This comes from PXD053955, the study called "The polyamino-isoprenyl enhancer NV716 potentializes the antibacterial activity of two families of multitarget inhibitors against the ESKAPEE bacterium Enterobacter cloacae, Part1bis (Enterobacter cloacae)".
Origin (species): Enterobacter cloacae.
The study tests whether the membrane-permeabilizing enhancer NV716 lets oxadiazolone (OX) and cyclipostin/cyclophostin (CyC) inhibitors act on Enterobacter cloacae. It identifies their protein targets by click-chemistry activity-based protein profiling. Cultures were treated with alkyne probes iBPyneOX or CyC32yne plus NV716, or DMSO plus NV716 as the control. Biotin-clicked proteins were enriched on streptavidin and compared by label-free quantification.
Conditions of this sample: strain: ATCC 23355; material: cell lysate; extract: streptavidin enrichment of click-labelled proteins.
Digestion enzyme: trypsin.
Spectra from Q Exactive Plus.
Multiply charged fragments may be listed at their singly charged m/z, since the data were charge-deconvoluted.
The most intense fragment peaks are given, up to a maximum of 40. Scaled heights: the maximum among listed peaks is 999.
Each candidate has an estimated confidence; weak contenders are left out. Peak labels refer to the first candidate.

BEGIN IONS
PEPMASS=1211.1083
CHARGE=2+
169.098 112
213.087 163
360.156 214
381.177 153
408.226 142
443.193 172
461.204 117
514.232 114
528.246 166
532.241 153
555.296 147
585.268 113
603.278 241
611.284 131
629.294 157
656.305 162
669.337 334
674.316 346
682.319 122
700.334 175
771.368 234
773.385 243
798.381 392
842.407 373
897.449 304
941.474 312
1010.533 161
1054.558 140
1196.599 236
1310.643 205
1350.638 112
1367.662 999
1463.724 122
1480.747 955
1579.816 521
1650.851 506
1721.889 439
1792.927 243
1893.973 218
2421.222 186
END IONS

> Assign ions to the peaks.
1367.662: y(12), 1480.747: y(13), 1579.816: y(14), 1650.851: y(15), 1721.889: y(16), 798.381: y(6), 842.407: b(9), 669.337: y(5), 941.474: b(10), 897.449: y(7), 1792.927: y(17), 603.278: int(PDFTAA), 1196.599: y(10), 771.368: b(8), 1893.973: y(18), 360.156: int(PDF), 1310.643: y(11), 2421.222: p, 700.334: b(7), 528.246: b(5), 213.087: int(PD), 1010.533: y(8), 629.294: b(6), 381.177: b(4), 532.241: int(PDFTA), 555.296: y(4), 408.226: y(3), 1054.558: b(11), 611.284: b(6)-H2O, 682.319: b(7)-H2O, 1463.724: y(13)-NH3, 461.204: int(PDFT), 169.098: b(2), 1350.638: y(12)-NH3

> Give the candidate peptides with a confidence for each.
PAPDFTAAAVLGNGEIVENFNFK
ID confidence: confident